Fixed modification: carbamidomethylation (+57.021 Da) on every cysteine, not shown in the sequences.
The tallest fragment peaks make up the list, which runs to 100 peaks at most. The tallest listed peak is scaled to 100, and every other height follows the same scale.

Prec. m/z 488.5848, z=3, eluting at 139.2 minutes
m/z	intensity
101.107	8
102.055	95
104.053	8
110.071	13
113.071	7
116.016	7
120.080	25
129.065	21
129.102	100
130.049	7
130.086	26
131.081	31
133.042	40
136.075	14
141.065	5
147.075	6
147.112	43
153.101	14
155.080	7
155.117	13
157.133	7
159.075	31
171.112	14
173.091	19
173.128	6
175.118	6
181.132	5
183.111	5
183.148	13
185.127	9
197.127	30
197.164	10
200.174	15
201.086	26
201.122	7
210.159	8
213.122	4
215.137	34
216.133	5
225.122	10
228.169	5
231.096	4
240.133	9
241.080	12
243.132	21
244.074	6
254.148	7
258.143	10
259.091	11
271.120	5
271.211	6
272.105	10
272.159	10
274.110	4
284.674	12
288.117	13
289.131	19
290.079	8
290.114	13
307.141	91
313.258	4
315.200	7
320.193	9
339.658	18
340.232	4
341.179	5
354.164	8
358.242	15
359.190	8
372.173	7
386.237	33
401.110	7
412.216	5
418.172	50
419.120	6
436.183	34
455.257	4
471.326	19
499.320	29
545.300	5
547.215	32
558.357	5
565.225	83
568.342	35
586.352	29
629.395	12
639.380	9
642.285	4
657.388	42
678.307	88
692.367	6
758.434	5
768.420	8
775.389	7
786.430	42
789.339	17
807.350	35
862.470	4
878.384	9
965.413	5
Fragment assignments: 147.112 (y(1) +K); 307.141 (y(2) +C); 436.183 (y(3) +E); 565.225 (y(4) +E); 678.307 (y(5) +L); 339.658 (y(5)(2+)); 807.350 (y(6) +E); 878.384 (y(7) +A); 965.413 (y(8) +S); 228.169 (b(2) +KV); 315.200 (b(3) +S); 386.237 (b(4) +A); 499.320 (b(5) +L); 586.352 (b(6) +S); 657.388 (b(7) +A); 786.430 (b(8) +E); 129.102 (y(1)-H2O); 130.086 (y(1)-NH3); 289.131 (y(2)-H2O); 290.114 (y(2)-NH3); 418.172 (y(3)-H2O); 547.215 (y(4)-H2O); 274.110 (y(4)-H2O(2+)); 789.339 (y(6)-H2O); 210.159 (b(2)-H2O); 568.342 (b(6)-H2O); 284.674 (b(6)-H2O(2+)); 639.380 (b(7)-H2O); 320.193 (b(7)-H2O(2+)); 768.420 (b(8)-H2O); 101.107 (a(1)); 200.174 (a(2)); 358.242 (a(4)); 471.326 (a(5)); 558.357 (a(6)); 629.395 (a(7)); 758.434 (a(8)); 131.081 (SA-CO internal); 141.065 (SA-H2O internal); 157.133 (AL-CO internal); 159.075 (SA internal); 173.091 (AE-CO internal); 173.128 (LS-CO internal); 183.111 (LS-H2O internal); 185.127 (AL internal); 201.086 (AE internal); 201.122 (LS internal); 215.137 (EL-CO internal); 225.122 (EL-H2O internal); 231.096 (EE-CO internal); 240.133 (VSA-H2O internal); 241.080 (EE-H2O internal); 243.132 (EL internal); 254.148 (SAL-H2O internal); 258.143 (VSA internal); 259.091 (EE internal); 272.159 (SAL internal); 288.117 (SAE internal); 290.079 (EC internal); 354.164 (ELE-H2O internal); 359.190 (SALS internal); 372.173 (ELE internal); 401.110 (EEC-H2O internal); 419.120 (EEC internal); 102.055 (immonium E); 133.042 (immonium C(cam))
Best hit: KVSALSAELEECK, probability 0.99
Elemental formula: C61H106N16O23S
Monoisotopic mass: 1462.7337 Da
Measured neutral mass: 1462.733 Da
Order taken from the database: K1-V2

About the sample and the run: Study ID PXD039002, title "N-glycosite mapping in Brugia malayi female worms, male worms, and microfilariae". Origin (species): Brugia malayi. Conditions of this sample: material: whole worms; time: adult male; treatment: PNGase F deglycosylation in 18O water; extract: total tryptic peptides (no enrichment). The digestion used trypsin. The instrument was Q Exactive.